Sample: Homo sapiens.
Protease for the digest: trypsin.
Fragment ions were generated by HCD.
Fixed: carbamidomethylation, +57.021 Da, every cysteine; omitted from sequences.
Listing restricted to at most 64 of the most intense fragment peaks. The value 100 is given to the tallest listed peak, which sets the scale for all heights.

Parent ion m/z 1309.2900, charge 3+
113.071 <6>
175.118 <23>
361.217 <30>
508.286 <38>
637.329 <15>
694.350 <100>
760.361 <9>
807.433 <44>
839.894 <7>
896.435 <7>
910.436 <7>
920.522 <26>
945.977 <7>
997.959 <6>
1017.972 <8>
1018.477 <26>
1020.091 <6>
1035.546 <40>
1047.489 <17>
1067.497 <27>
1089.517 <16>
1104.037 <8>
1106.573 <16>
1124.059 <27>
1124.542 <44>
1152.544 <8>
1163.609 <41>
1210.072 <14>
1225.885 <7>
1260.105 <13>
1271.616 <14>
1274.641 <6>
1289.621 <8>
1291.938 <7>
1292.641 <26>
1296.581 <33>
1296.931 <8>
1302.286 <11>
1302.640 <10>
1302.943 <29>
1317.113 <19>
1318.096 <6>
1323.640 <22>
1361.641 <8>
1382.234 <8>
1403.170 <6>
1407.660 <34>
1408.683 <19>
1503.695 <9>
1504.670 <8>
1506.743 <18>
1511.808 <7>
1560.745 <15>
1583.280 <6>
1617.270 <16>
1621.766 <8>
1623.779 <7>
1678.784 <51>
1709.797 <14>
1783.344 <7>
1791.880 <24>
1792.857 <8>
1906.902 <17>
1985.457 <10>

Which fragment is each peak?
y1+: 175.118
y3+: 361.217
y4+: 508.286
y5+: 637.329
y6+: 694.350
y7+: 807.433
y8+: 920.522
y9+: 1035.546
y10+: 1106.573
y11+: 1163.609
y12+: 1292.641
y13+: 1407.660
y14+: 1506.743
y15+: 1621.766
y16+: 1678.784
y16++: 839.894
y17+: 1791.880
y17++: 896.435
y18++: 945.977
y30++: 1583.280
b10+: 1124.542
b13+: 1503.695
b17++: 910.436
b18+: 1906.902
b19++: 1018.477
b24++: 1260.105
b33++: 1709.797
b34++: 1783.344
y12-H2O+: 1274.641

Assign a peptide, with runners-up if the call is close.
[+42.0106]-AFGINTDSLYHELSTAGSEVIGDVDEGADLLGEFSVR [99%]